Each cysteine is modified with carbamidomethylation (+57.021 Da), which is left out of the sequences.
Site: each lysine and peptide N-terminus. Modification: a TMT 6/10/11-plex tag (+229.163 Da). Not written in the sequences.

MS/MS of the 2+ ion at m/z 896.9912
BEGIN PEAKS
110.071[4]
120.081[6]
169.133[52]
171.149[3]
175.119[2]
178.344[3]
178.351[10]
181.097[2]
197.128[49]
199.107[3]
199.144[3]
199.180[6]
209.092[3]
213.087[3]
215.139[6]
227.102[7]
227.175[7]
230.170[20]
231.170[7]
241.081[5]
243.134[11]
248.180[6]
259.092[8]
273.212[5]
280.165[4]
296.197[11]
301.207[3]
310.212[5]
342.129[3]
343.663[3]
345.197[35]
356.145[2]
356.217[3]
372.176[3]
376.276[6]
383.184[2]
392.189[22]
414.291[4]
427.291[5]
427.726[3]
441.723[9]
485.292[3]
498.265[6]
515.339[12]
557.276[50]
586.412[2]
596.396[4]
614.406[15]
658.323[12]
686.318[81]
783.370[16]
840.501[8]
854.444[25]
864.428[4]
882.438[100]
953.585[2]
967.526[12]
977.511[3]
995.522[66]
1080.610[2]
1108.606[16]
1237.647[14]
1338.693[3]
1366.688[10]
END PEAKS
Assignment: DPDEPVLLEEPVVL, probability 99%
Modifications: only the fixed ones | Calculated monoisotopic mass: 1791.9709 Da | Mass error: -1.7 ppm | Explained intensity: 82% | Bonds covered: 10 of 13 | Taxon: Homo sapiens | Neutral mass: 1791.968 Da
Annotated peaks: 169.133 = int(PV-CO) | 171.149 = int(VV-CO) | 197.128 = int(PV) | 199.107 = int(EP-CO) | 199.144 = int(VV) | 199.180 = int(LL-CO) | 209.092 = int(EP-H2O) | 213.087 = int(PD) | 215.139 = int(LE-CO) | 227.102 = int(EP) | 227.175 = int(LL) | 230.170 = tag ion | 231.170 = y2 | 241.081 = int(EE-H2O) | 243.134 = int(LE) | 259.092 = int(EE) | 296.197 = int(PVV) | 310.212 = int(PVL) | 342.129 = int(PDE) | 345.197 = b1 | 356.145 = int(EEP) | 356.217 = int(LLE) | 372.176 = int(LEE) | 427.291 = y4 | 557.276 = b3 | 658.323 = a4 | 686.318 = b4 | 783.370 = b5 | 854.444 = a6 | 864.428 = b6-H2O | 882.438 = b6 | 967.526 = a7 | 977.511 = b7-H2O | 995.522 = b7 | 1080.610 = a8 | 1108.606 = b8 | 1237.647 = b9 | 1338.693 = a10 | 1366.688 = b10

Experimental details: The study's record names Homo sapiens and Mus musculus. Cryo-pulverized tumors lysed in 8M urea, LysC/trypsin digested, TMT11 labelled, high-pH RP fractionated (96 to 25 fractions); Fe-NTA phosphopeptide enrichment; Easy-nLC 1200 with Orbitrap Fusion Lumos, HCD. Conditions of this sample: material: patient-derived xenograft tumor; clinical group: ER-positive breast cancer; fraction: 04. enzyme=trypsin. Fragmentation type: HCD.